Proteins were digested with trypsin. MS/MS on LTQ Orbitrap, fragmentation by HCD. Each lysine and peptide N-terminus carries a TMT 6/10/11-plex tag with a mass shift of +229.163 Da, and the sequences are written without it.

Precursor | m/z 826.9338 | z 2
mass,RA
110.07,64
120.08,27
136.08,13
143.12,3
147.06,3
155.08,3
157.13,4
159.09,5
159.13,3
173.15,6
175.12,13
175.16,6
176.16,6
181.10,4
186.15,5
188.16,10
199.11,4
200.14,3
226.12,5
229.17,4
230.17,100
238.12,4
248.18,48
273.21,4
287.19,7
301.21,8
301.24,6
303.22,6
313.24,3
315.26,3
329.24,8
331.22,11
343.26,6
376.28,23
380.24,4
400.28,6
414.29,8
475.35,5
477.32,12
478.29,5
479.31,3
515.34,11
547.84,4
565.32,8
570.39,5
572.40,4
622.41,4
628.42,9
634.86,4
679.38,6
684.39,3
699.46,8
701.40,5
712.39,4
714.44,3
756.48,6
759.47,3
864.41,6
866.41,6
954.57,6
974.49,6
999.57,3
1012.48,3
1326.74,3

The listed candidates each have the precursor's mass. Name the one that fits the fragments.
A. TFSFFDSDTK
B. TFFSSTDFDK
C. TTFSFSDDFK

Select A (TFSFFDSDTK). The b and y ions that match come to 8 for A, 4 for B and 2 for C.

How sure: very strong, 99%
Marked peaks: y1 = 376.28; y2 = 477.32; y4 = 679.38; b1 = 331.22; b2 = 478.29; b3 = 565.32; b4 = 712.39; b6 = 974.49; a1 = 303.22; a4 = 684.39; imm(F) = 120.08; intact tag = 230.17